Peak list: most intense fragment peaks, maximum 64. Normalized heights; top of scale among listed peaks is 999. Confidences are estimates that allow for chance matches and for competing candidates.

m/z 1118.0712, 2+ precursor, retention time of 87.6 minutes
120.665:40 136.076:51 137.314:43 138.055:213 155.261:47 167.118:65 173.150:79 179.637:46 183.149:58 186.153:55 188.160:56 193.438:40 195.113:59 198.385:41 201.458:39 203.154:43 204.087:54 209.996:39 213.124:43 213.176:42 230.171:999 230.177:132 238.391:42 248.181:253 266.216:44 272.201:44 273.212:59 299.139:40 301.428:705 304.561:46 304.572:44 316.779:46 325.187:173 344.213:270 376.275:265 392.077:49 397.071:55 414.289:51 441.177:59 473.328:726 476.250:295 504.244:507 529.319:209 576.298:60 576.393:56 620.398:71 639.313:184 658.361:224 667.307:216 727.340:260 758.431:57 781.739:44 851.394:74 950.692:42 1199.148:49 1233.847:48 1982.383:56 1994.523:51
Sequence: (+229.16)-NC(+57.02)YPSPLNYYNFPK(+229.16) (firm, 99%)
Mods: a TMT 6/10/11-plex tag on the N-terminus, carbamidomethylation on C2 and a TMT 6/10/11-plex tag on K14
Monoisotopic mass: 2234.1236 Da
Precursor error: +1.9 ppm
Explained intensity: 50%
Bond coverage: 7 of 13
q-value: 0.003
Protein's organism: Mus musculus
Observed mass: 2234.128 Da
Fragment matches: 230.171 -> intact tag | 473.328 -> y2 | 504.244 -> b2 | 476.250 -> a2 | 344.213 -> b1 | 376.275 -> y1 | 667.307 -> b3 | 639.313 -> a3 | 325.187 -> int PLN | 851.394 -> b5 | 620.398 -> y3 | 441.177 -> int NYY | 136.076 -> imm(Y)

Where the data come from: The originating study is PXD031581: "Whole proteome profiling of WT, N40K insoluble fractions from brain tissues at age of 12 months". Organism: Mus musculus. Experimental condition: run type: fraction series; material: hippocampus; time: 12 months of age; extract: RIPA-insoluble fraction (8 M urea, 2% SDS); tmt mix: wild type and N40K transgenic; fraction: 25. Digested with trypsin. Peptides were fragmented with HCD and the spectra were recorded on Q Exactive HF.